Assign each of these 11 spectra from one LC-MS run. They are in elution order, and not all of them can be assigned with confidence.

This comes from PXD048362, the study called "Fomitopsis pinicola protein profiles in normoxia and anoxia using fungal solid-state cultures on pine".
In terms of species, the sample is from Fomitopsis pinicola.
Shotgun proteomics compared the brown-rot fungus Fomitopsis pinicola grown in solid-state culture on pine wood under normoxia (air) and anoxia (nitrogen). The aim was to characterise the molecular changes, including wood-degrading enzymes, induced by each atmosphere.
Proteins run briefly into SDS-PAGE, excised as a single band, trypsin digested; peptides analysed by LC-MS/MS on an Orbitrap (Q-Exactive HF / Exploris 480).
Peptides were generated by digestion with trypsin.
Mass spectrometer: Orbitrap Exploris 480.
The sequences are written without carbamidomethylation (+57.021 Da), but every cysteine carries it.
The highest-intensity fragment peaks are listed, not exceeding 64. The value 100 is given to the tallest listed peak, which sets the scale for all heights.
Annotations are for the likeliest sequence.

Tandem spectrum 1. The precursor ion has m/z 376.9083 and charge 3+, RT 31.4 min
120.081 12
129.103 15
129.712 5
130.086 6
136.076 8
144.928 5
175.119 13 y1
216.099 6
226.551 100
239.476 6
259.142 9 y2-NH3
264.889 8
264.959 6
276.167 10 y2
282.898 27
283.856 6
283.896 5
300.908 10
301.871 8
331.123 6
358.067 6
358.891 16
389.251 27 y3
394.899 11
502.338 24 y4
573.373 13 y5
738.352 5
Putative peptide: VKSQLAILTR (0.99)
Error: +0.4 ppm; Measured neutral mass: 1127.703 Da

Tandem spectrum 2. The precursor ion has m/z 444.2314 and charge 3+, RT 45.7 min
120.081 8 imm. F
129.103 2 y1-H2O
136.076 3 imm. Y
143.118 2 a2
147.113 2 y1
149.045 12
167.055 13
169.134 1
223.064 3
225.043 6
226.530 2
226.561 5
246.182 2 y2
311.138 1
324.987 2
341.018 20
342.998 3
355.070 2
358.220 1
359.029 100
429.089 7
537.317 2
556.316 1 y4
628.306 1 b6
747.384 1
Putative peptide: AVREDGFFYVK (0.90)
Error: +0.5 ppm; Measured neutral mass: 1329.672 Da

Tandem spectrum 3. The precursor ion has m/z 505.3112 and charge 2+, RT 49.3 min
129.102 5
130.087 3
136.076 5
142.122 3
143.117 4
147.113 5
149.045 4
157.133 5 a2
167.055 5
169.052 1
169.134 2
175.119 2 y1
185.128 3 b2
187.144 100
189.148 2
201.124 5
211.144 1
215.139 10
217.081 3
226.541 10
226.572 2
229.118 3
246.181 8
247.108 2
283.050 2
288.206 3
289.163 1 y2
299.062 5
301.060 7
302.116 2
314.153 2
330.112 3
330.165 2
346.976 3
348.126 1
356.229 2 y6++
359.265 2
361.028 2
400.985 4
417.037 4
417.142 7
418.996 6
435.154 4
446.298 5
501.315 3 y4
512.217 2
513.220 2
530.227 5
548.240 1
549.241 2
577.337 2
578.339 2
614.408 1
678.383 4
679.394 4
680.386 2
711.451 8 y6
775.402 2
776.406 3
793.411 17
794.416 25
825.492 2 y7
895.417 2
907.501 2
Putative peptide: ALNPLLVNR (0.90)
Error: -0.2 ppm; Measured neutral mass: 1008.608 Da
Probable second peptide in the scan: TLDTMSLVK (2+, m/z 504.28): y1 147.113, b2 215.139, y2 246.181, b3 330.165, y3 359.265, y4 446.298, y5 577.337, y6 678.383, y7 793.411

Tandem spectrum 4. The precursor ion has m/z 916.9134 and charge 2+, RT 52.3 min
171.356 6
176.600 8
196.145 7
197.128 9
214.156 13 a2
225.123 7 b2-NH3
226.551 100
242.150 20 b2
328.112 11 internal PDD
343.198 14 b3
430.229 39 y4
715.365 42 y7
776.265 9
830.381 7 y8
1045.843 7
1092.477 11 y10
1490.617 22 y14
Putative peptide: QLTPDDADFDPSTPGEK (0.90)
Error: +0.6 ppm; Measured neutral mass: 1831.812 Da

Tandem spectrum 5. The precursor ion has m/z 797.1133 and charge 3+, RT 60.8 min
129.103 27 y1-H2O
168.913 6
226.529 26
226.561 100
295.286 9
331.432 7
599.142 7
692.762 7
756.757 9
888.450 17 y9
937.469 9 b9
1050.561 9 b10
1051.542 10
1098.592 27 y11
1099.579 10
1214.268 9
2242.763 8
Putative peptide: VVHGSQSIEILKPLPAVSGSGWK (0.60)
Measured neutral mass: 2388.318 Da

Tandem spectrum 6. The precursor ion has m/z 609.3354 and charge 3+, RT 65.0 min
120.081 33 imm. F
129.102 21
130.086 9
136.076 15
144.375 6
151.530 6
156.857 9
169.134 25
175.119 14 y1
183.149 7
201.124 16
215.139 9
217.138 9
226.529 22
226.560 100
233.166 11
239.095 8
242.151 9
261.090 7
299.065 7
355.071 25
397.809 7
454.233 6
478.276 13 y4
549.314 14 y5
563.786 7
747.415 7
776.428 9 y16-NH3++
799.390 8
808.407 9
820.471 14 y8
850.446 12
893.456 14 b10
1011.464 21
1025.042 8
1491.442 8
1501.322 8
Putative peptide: GTVLHAAGGEIGTLAFVGR (0.90)
Error: -0.1 ppm; Measured neutral mass: 1824.984 Da

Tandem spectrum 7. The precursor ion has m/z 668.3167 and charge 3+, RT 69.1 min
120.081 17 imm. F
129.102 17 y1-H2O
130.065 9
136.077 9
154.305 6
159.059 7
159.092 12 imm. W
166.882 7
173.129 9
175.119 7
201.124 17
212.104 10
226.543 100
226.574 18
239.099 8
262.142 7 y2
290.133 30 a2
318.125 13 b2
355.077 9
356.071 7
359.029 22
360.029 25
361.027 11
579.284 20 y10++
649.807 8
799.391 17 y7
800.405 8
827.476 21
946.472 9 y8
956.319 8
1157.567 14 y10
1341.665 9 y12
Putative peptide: MWSLGSPSPNFSLEAHDK (0.90)
Error: +1.4 ppm; Measured neutral mass: 2001.928 Da

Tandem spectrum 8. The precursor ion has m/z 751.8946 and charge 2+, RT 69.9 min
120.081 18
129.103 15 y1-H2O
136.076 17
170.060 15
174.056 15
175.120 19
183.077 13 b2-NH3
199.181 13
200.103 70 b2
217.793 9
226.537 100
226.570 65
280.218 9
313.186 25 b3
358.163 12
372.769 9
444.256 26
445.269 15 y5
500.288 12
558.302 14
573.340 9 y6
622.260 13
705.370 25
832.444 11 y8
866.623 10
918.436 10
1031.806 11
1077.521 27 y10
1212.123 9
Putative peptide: AQLINMMQQAGLGK (0.90)
Error: +0.1 ppm; Measured neutral mass: 1501.775 Da

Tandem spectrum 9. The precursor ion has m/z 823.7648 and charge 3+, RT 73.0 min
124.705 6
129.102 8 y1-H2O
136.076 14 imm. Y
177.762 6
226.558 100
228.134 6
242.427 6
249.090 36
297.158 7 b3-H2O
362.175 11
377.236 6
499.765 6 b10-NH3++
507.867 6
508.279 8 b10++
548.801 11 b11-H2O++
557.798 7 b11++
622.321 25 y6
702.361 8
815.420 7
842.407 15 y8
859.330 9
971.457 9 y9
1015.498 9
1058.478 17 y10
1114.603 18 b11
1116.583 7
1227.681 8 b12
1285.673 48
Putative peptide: VNTRPGFGVSVILASEGYPGSYAK (0.90)
Error: +1.1 ppm; Measured neutral mass: 2468.273 Da

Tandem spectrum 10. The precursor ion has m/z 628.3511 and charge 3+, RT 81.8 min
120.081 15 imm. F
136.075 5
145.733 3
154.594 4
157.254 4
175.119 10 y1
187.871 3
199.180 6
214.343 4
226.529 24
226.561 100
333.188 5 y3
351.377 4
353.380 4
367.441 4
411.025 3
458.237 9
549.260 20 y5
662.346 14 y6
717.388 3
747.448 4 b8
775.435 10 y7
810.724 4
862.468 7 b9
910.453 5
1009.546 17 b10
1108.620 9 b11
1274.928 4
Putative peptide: AVVVHGLADFVLISEGTR (0.90)
Error: +0.1 ppm; Measured neutral mass: 1882.031 Da

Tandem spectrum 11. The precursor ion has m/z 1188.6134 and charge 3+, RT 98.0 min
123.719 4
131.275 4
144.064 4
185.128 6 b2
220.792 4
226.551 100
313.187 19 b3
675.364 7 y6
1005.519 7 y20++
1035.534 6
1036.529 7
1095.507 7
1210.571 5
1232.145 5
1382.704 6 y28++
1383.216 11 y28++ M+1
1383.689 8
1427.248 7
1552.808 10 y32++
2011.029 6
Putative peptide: LAQFPGVSPDEAASLAPAGGDAKDPVSNLIDTLQAK (0.60)
Measured neutral mass: 3562.818 Da